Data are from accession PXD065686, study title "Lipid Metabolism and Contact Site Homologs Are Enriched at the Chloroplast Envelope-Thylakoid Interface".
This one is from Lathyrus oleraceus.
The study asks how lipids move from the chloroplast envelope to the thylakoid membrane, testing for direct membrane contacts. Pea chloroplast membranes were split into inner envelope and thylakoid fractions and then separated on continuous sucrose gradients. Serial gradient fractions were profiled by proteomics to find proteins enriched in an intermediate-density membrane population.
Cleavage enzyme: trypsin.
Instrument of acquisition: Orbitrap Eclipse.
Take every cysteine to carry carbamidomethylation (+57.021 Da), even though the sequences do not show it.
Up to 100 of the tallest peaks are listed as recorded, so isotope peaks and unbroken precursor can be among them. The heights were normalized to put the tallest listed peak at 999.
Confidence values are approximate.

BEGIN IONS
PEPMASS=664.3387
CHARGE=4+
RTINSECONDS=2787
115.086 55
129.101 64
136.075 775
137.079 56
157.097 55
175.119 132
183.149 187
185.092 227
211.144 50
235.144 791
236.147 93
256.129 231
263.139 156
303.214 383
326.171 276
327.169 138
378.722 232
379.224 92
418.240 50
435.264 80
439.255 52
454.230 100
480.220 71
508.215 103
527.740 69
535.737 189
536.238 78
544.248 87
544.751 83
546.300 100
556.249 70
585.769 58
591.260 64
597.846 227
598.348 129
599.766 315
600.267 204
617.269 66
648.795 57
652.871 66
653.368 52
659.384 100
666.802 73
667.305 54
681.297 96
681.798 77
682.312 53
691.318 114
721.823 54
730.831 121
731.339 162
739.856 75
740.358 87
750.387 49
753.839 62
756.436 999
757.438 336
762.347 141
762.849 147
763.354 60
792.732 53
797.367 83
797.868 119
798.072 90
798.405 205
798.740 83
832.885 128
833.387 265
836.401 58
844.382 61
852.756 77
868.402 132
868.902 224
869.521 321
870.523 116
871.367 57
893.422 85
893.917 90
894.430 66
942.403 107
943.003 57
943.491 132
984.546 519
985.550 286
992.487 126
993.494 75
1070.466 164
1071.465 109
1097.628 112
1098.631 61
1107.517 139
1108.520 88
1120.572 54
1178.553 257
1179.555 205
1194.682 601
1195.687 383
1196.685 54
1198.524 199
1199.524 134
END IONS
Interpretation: VYSGPEHPHEAQQPIDLPLQDKR
Confidence in the match: very high, 99%
Precursor error: +0.3 ppm | Intensity explained: 58% | Bonds covered: 13 of 22 | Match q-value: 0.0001 | Source protein: Large ribosomal subunit protein uL13c (KIW84_044098, A0A9D4XGX6)
Fragment ions:
imm. Y: 136.075
imm. Y iso1: 137.079
y1: 175.119
internal PI-CO: 183.149
internal PI: 211.144
a2: 235.144
a2 iso1: 236.147
b2: 263.139
y2: 303.214
internal PID: 326.171
y6(2+): 378.722
y6(2+) iso1: 379.224
y3: 418.240
y7(2+): 435.264
internal PIDL: 439.255
internal QPID: 454.230
y4: 546.300
y10(2+): 597.846
y10(2+) iso1: 598.348
y11-H2O(2+): 652.871
y11-H2O(2+) iso1: 653.368
y5: 659.384
b12(2+): 666.802
b12(2+) iso1: 667.305
internal PHEAQQ: 691.318
b13-H2O(2+): 721.823
b13(2+): 730.831
b13(2+) iso1: 731.339
y6: 756.436
y6 iso1: 757.438
y21(3+): 798.072
y21(3+) iso1: 798.405
y21(3+) iso2: 798.740
y7: 869.521
y7 iso1: 870.523
y16(2+): 943.003
y8: 984.546
y8 iso1: 985.550
y9: 1097.628
y9 iso1: 1098.631
y10: 1194.682
y10 iso1: 1195.687
y10 iso2: 1196.685